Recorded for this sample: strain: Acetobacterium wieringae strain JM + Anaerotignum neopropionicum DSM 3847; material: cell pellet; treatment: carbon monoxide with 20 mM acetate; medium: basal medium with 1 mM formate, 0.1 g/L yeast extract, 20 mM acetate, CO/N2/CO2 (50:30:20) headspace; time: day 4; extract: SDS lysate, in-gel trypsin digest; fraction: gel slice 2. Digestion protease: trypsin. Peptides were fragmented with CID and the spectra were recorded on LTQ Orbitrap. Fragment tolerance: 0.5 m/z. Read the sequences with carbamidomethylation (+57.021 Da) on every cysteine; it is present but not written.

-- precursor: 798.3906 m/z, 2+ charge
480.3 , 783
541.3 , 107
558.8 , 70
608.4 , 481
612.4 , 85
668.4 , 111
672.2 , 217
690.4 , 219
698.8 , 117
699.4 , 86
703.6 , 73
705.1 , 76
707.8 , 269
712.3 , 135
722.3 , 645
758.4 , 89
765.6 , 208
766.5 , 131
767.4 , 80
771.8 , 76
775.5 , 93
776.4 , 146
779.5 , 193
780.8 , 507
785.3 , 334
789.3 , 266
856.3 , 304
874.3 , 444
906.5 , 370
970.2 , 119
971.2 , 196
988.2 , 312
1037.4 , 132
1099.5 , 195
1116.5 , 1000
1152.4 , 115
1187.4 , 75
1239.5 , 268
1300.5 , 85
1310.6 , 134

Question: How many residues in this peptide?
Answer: Number of residues: 16.

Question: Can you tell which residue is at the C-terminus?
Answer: Tyrosine, Y.

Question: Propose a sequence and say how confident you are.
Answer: TALASDMLANKPSGGY
P(correct): 0.99
Other candidates: -

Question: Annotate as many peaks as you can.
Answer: 480.3 -> y5, 541.3 -> b6-H2O, 558.8 -> b11++, 608.4 -> y6, 672.2 -> b7-H2O, 690.4 -> b7, 703.6 -> y14-H2O++, 705.1 -> y7-NH3, 712.3 -> y14++, 722.3 -> y7, 776.4 -> y8-NH3, 785.3 -> b8-H2O, 789.3 -> precursor-H2O++, 856.3 -> b9-H2O, 874.3 -> b9, 906.5 -> y9, 988.2 -> b10, 1037.4 -> y10, 1099.5 -> b11-NH3, 1116.5 -> b11, 1152.4 -> y11, 1239.5 -> y12, 1300.5 -> b13, 1310.6 -> y13

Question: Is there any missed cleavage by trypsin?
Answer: Count: 0.

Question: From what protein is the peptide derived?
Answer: Clostridial hydrophobic W (FXB42_00070, A0A5D0WVC5, Acetobacterium wieringae), residues 477 to 492.

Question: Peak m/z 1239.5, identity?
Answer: The ion y12 accounts for m/z 1239.5: the last 12 residues (SDMLANKPSGGY), charge 1+.

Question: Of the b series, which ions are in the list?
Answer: b7, b9, b10, b11 and b13.